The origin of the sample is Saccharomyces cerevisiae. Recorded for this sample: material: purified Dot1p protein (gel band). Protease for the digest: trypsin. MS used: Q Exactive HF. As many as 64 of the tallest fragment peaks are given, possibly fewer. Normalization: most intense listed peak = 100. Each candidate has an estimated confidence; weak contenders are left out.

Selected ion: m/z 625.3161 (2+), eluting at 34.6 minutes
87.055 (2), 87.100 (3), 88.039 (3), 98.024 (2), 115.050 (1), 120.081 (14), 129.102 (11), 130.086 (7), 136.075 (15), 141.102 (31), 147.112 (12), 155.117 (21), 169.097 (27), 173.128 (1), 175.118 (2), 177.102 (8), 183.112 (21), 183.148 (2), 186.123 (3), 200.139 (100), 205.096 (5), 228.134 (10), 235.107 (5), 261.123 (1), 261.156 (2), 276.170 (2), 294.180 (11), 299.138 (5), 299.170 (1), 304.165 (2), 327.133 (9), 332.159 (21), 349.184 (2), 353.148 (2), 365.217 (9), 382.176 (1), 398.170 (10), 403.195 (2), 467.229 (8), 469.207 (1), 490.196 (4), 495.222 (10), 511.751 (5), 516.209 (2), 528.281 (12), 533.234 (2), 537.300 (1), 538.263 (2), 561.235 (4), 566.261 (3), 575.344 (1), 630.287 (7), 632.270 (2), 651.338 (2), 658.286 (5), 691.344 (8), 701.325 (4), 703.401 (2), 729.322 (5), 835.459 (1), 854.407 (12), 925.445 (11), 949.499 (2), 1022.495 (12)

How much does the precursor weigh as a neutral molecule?
The value is 1248.618 Da, the product of (m/z − 1.00728) and 2.

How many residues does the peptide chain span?
Peptide length = 10 residues.

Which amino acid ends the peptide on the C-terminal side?
The residue is lysine (K).

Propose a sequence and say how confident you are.
NIPAYYYAFK (99%)

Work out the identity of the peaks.
87.055 = a1; 120.081 = F immonium; 129.102 = y1-H2O; 130.086 = y1-NH3; 136.075 = Y immonium; 141.102 = int PA-CO; 147.112 = y1; 169.097 = int PA; 200.139 = a2; 228.134 = b2; 235.107 = int AY; 276.170 = y2-H2O; 294.180 = y2; 299.138 = int YY-CO; 327.133 = int YY; 332.159 = int PAY; 365.217 = y3; 382.176 = int YAF; 398.170 = int AYY; 490.196 = int YYY; 495.222 = int PAYY; 511.751 = y8 2+; 528.281 = y4; 561.235 = int AYYY; 658.286 = int PAYYY; 691.344 = y5; 729.322 = int PAYYYA; 854.407 = y6; 925.445 = y7; 1022.495 = y8

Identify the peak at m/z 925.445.
m/z: 925.445 | Ion: y7 | Description: the last 7 residues (AYYYAFK), charge 1+

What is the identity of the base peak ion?
The signal at m/z 200.139 corresponds to a2, namely the first 2 residues (NI), charge 1+, minus CO.